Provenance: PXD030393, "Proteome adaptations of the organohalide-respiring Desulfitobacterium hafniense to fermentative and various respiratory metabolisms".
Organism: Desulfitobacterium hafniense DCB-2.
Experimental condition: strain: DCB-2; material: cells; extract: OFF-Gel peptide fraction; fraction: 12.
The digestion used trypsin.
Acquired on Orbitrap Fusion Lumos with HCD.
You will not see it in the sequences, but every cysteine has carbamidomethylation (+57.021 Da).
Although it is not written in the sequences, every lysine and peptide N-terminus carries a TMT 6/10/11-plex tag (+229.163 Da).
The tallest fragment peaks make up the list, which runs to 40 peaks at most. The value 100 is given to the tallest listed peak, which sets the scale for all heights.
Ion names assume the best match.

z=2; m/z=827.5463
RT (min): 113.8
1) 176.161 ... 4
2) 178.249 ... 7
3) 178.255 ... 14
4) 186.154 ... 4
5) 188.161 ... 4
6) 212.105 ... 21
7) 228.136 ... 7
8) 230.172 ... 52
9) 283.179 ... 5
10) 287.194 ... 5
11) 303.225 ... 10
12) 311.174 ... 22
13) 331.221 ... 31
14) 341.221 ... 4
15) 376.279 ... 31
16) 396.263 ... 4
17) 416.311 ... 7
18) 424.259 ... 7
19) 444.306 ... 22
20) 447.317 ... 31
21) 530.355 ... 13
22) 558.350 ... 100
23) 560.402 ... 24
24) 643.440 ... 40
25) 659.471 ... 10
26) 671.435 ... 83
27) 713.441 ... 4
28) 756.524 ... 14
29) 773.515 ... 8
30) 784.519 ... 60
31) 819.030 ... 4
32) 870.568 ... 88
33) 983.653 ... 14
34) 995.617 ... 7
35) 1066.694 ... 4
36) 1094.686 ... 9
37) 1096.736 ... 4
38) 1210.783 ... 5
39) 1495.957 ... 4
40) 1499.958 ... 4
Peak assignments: 212.105 -> int(PN), 228.136 -> int(LN), 230.172 -> intact tag, 303.225 -> a1, 311.174 -> int(PNV), 331.221 -> b1, 341.221 -> int(LNL), 376.279 -> y1, 416.311 -> a2, 424.259 -> int(LPNV), 444.306 -> b2, 447.317 -> y2, 530.355 -> a3, 558.350 -> b3, 560.402 -> y3, 643.440 -> a4, 659.471 -> y4, 671.435 -> b4, 756.524 -> a5, 773.515 -> y5, 784.519 -> b5, 819.030 -> parent-NH3^2, 870.568 -> y6, 983.653 -> y7, 995.617 -> b7, 1066.694 -> a8, 1094.686 -> b8, 1096.736 -> y8, 1210.783 -> y9
Leading candidate: TLNLLPNVLAK (firm)
Mods: only the fixed ones; Elemental formula: C71[13C]8H138N16[15N]2O19; Precursor mass error: +11.2 ppm; Backbone bonds with an ion: 10 of 10; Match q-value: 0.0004; From protein: D-amino-acid transaminase (Dhaf_4429, B8FVN2); Location: 151-161; Taxon: Desulfitobacterium hafniense; Measured neutral mass: 1653.078 Da